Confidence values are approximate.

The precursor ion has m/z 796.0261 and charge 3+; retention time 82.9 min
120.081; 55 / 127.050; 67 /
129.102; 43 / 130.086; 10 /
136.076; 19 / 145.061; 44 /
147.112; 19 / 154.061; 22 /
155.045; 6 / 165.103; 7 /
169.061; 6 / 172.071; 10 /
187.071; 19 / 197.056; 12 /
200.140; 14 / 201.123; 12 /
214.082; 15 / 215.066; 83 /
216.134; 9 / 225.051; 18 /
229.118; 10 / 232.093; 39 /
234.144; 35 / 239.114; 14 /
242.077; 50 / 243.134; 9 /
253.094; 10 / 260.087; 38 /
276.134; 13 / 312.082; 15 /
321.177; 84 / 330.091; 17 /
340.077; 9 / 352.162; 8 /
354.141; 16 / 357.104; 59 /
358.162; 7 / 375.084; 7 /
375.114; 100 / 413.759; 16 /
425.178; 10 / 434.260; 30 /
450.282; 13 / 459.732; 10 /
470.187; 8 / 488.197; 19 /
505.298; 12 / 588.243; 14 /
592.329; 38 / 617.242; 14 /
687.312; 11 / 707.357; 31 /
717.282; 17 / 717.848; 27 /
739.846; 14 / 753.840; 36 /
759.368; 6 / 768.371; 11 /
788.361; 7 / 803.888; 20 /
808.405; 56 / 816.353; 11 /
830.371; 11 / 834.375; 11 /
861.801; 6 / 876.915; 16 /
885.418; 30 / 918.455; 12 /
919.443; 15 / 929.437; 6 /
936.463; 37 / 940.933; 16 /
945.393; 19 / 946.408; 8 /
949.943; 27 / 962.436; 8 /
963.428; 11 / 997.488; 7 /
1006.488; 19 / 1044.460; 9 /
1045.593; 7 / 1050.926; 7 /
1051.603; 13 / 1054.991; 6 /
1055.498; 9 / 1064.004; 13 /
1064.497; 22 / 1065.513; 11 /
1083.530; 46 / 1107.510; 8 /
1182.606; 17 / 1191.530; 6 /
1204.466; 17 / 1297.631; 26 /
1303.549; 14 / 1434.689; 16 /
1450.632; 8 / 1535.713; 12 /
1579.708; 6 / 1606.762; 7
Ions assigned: 147.11: y1 +K | 234.14: y2 +S | 321.18: y3 +S | 434.26: y4 +I | 505.30: y5 +A | 592.33: y6 +S | 707.36: y7 +D | 808.41: y8 +T | 936.46: y9 +Q | 1083.53: y10 +F | 1182.61: y11 +V | 1297.63: y12 +D | 1434.69: y13 +H | 717.85: y13 2+ | 1535.71: y14 +T | 768.37: y14 2+ | 1606.76: y15 +A | 803.89: y15 2+ | 885.42: y16 2+ +Y | 949.94: y17 2+ +E | 1006.49: y18 2+ +L | 1064.00: y19 2+ +D | 1107.51: y20 2+ +S | 260.09: b2 +[+57.0215]-DS | 375.11: b3 +D | 488.20: b4 +L | 617.24: b5 +E | 1204.47: b10 | 1303.55: b11 +V | 1450.63: b12 +F | 129.10: y1-H2O | 130.09: y1-NH3 | 216.13: y2-H2O | 918.46: y9-H2O | 919.44: y9-NH3 | 459.73: y9-H2O 2+ | 1065.51: y10-H2O | 759.37: y14-H2O 2+ | 876.92: y16-NH3 2+ | 940.93: y17-H2O 2+ | 997.49: y18-H2O 2+ | 1054.99: y19-H2O 2+ | 1055.50: y19-NH3 2+ | 242.08: b2-H2O | 357.10: b3-H2O | 470.19: b4-H2O | 145.06: a1 | 232.09: a2 | 201.12: int IS | 229.12: int DL | 239.11: int TH | 243.13: int LE | 253.09: int HD | 276.13: int FQ | 352.16: int HDV | 354.14: int THD | 358.16: int DLE | 425.18: int ATHD | 120.08: immonium F | 136.08: immonium Y | 1064.50: y19 2+ 13C
Peptide candidates: {"[+57.0215]-DSDLEYATHDVFQTDSAISSK": "60%", "D[+57.0215]SDLEYATHDVFQTDSAISSK": "25%"}
The peaks do not settle the modification site.

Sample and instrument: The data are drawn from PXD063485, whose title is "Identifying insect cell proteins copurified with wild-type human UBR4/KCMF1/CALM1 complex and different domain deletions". Species sampled: Trichoplusia ni. Experimental condition: strain: High Five cells; material: purified recombinant human UBR4/KCMF1/CALM1 complex with copurified insect proteins; extract: HisTrap affinity and size-exclusion purification. The digestion used trypsin. Which instrument and fragmentation? Orbitrap Exploris 480 and HCD.